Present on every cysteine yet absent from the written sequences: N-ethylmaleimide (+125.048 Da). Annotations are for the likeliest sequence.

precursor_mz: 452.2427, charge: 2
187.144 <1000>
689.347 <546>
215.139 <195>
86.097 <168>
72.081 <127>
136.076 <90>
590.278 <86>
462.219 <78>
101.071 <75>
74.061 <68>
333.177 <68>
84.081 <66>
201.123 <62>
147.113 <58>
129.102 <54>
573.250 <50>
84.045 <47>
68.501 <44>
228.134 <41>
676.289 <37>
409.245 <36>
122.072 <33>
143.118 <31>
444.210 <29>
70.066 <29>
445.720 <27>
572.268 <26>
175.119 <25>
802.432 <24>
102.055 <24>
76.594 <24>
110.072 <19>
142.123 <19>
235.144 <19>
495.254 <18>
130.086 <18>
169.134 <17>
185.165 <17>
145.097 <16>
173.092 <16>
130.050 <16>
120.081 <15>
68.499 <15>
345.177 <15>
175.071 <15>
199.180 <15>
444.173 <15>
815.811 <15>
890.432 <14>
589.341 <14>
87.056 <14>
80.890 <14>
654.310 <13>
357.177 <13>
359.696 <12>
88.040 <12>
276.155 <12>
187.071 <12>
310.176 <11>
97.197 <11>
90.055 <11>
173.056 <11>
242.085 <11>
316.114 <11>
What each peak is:
ion	m/z
imm V	72.081
a1	74.061
imm E-H2O	84.045
imm K-NH3	84.081
imm L/I	86.097
imm Q	101.071
imm E	102.055
y1-H2O	129.102
y1-NH3	130.086
y1	147.113
EG internal	187.071
a2	187.144
b2	215.139
VQ internal	228.134
y2	276.155
EGE internal	316.114
y3	333.177
y6^2+	345.177
VQE internal	357.177
QEGE internal	444.173
y4-H2O	444.210
y4	462.219
y5-H2O	572.268
y5-NH3	573.250
y5	590.278
y6	689.347
y7	802.432
Call: TIVQEGEK 99%
Precursor mass error: -0.1 ppm | Backbone bonds with an ion: 7 of 7 | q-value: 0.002 | Observed mass: 902.471 Da | Peptide ends: one end was not made by the enzyme

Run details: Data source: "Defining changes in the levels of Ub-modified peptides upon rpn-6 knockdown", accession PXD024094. Biological source: Caenorhabditis elegans. Study of how proteasome loss changes ubiquitinated peptides in young adult Caenorhabditis elegans. Day-5 adult worms were fed control vector RNAi or rpn-6 RNAi, and diGly-modified peptides were enriched and quantified label-free. Recorded for this sample: material: whole worms; genotype: wild type; time: day 5 of adulthood; extract: diGly (K-ε-GG) peptide enrichment; treatment: vector RNAi (control). The protein sample was treated with trypsin for digestion. Run on Q Exactive HF, fragmented with HCD.